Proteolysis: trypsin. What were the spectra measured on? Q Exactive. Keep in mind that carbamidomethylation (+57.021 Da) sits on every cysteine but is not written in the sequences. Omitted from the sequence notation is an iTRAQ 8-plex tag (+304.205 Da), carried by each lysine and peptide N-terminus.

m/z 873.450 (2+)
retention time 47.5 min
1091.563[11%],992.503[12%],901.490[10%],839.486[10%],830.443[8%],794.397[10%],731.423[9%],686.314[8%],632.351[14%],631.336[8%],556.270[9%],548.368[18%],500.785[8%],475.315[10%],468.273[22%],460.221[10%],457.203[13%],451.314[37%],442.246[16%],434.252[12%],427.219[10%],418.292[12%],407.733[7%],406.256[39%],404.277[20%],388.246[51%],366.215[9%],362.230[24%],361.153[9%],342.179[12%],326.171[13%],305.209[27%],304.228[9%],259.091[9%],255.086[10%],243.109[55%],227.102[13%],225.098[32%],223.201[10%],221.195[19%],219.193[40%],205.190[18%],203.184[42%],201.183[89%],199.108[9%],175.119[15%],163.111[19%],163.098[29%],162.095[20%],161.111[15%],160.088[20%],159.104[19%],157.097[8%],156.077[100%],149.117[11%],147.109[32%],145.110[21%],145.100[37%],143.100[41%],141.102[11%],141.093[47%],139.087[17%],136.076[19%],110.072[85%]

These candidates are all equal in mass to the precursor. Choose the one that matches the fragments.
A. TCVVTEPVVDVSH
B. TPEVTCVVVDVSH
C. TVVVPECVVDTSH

B, that is, TPEVTCVVVDVSH.

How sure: 99%
Fragment ions: y1 at 156.077, immonium H at 110.072, y2 at 243.109, b1 at 406.256, y2-H2O at 225.098, b3 at 632.351, int. PEV at 326.171, y4 at 457.203, b6 at 992.503, y3 at 342.179, b7 at 1091.563, a2 at 475.315, int. PEVT at 427.219, int. VTCV at 460.221, b4 at 731.423, int. VTC at 361.153, y5 at 556.270, int. PEVTCV at 686.314